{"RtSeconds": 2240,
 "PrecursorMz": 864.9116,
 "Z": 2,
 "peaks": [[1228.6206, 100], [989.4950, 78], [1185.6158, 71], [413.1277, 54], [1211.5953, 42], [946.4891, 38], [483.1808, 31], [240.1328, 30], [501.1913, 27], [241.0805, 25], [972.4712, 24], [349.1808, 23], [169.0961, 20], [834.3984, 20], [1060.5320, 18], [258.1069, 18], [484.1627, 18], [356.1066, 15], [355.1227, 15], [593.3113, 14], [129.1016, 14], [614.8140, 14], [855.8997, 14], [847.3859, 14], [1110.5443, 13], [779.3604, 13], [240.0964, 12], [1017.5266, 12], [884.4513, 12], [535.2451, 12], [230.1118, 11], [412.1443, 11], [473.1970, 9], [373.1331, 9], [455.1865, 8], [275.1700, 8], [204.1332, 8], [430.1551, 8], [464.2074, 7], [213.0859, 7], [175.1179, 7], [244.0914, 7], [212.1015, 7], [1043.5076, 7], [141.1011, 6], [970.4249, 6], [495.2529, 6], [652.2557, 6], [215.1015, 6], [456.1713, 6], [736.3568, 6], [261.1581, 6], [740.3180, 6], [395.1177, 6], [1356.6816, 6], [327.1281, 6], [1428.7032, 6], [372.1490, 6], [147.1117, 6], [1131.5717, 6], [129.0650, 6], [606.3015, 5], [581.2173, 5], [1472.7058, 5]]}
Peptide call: QEDGAPAAPISR[+0.9840]ADSSR - 0.90
Formula: C69H113N23O29
Calculated monoisotopic mass: 1727.8075 Da
Explained intensity: 71%
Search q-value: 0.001
Source protein: Vasodilator-stimulated phosphoprotein (vaspb, A0A671V2Q8)
Location: 268-284
Taxon: Sparus aurata
Measured neutral mass: 1727.809 Da
Fragment annotation:
175.12,y1
349.18,y3
464.21,y4
535.25,y5
779.36,y7
989.50,y9
495.25,y9 2+
1060.53,y10
1131.57,y11
1228.62,y12
614.81,y12 2+
1356.68,y14
736.36,y15 2+
258.11,b2
373.13,b3
430.16,b4
501.19,b5
740.32,b8
972.47,y9-NH3
1043.51,y10-NH3
1211.60,y12-NH3
606.30,y12-NH3 2+
240.10,b2-H2O
241.08,b2-NH3
355.12,b3-H2O
356.11,b3-NH3
412.14,b4-H2O
413.13,b4-NH3
483.18,b5-H2O
484.16,b5-NH3
581.22,b6-NH3
652.26,b7-NH3
230.11,a2
473.20,a5
855.90,precursor-H2O 2+
129.07,GA internal
141.10,AP-CO internal
169.10,AP internal
240.13,APA internal
244.09,DGA internal

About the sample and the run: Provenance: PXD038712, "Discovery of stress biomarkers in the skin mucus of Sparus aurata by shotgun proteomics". Sample origin: Sparus aurata. The sample: material: skin mucus; treatment: hypoxia. Proteins were subjected to digestion with trypsin. Acquisition instrument: Q Exactive.